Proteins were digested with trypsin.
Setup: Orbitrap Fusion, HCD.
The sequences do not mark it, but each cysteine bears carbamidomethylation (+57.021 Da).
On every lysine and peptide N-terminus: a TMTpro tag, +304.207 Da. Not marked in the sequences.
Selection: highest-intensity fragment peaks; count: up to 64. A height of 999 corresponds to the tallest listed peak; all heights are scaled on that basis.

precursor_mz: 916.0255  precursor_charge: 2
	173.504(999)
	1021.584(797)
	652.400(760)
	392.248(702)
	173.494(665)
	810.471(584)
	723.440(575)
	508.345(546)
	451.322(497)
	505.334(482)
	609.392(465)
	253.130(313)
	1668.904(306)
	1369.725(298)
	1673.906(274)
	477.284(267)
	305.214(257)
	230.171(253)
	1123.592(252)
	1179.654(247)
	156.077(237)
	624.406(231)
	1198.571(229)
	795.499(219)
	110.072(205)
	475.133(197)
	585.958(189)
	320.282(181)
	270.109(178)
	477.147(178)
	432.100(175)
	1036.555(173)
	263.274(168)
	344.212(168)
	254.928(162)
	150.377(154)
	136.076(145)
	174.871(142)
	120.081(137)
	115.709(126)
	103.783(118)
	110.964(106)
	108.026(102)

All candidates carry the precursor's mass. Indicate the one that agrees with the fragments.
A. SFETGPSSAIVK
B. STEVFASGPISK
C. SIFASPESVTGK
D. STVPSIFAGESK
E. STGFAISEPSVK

Option C: SIFASPESVTGK.

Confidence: almost certain, 99%
Annotation:
1021.584 y7
652.400 b3
392.248 b1
810.471 b5
723.440 b4
508.345 y2
451.322 y1
505.334 b2
609.392 y3
305.214 intact tag
1123.592 b8
1179.654 y9
624.406 a3
795.499 y5
1036.555 b7
120.081 immonium F